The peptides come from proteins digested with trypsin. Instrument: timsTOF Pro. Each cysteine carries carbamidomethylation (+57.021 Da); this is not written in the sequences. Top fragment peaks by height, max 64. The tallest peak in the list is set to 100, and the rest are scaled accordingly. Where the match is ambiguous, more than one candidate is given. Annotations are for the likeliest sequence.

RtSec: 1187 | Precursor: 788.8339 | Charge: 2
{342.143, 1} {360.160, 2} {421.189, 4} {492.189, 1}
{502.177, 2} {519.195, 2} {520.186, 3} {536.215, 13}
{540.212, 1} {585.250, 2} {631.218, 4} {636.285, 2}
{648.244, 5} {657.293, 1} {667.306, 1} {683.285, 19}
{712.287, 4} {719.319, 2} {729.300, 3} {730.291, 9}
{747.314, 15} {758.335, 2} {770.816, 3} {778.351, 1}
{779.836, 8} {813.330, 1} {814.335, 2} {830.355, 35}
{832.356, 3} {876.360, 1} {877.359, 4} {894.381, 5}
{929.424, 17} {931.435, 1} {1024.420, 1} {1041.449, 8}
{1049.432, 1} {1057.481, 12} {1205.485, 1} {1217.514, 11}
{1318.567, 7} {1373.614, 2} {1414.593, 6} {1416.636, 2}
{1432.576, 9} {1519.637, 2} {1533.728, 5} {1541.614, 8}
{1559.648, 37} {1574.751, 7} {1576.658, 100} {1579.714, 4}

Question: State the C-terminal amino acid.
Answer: Lysine, written K.

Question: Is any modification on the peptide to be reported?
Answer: No reportable modification.

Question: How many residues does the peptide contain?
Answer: Number of residues: 13.

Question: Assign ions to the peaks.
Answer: [(421.189, "y3 +NCK"), (536.215, "y4 +D"), (683.285, "y5 +F"), (830.355, "y6 +F"), (929.424, "y7 +V"), (1057.481, "y8 +Q"), (1217.514, "y9 +C"), (1318.567, "y10 +T"), (1519.637, "y12 +SN"), (520.186, "b5"), (648.244, "b6 +Q"), (747.314, "b7 +V"), (894.381, "b8 +F"), (1041.449, "b9 +F"), (519.195, "y4-NH3"), (813.330, "y6-NH3"), (1414.593, "y11-H2O"), (342.143, "b4-H2O"), (502.177, "b5-H2O"), (631.218, "b6-NH3"), (729.300, "b7-H2O"), (730.291, "b7-NH3"), (877.359, "b8-NH3"), (1024.420, "b9-NH3"), (492.189, "a5"), (719.319, "a7"), (779.836, "precursor-H2O++"), (1576.658, "precursor")]

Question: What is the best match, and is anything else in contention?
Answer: GSNTCQVFFDNCK
Confidence: confident, 99%

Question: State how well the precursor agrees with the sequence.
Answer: The m/z should be 788.8296 in theory, so the error is +5.5 ppm.